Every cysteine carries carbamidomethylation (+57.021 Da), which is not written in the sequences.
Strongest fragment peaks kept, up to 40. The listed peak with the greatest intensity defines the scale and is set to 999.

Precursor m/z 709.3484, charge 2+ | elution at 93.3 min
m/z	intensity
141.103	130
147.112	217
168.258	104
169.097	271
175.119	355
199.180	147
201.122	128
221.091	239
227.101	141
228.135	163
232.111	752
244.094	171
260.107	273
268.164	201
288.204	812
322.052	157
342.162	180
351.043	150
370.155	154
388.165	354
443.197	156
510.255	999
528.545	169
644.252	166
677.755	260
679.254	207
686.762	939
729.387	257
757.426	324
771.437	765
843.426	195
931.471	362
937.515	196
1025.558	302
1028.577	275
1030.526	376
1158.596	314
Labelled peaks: y1 (175.119), y2 (288.204), y7 (771.437), y8 (931.471), y9 (1030.526), y10 (1158.596), b2 (260.107), b3 (388.165), b3-H2O (370.155), a2 (232.111)
Rank 1: CVQVCPTGIDIR
Probability: 99%
Modifications: only the fixed ones
Precursor mass error: -2.2 ppm
Explained intensity: 40%
Bond coverage: 6 of 11
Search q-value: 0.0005

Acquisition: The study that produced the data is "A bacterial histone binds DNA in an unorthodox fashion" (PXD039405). The sample: organism: Bdellovibrio bacteriovorus; material: cells; extract: whole cell extract; method: Q Exactive, HCD, 120 min gradient. Peptides were produced with trypsin as the protease. Fragment ions were generated by HCD.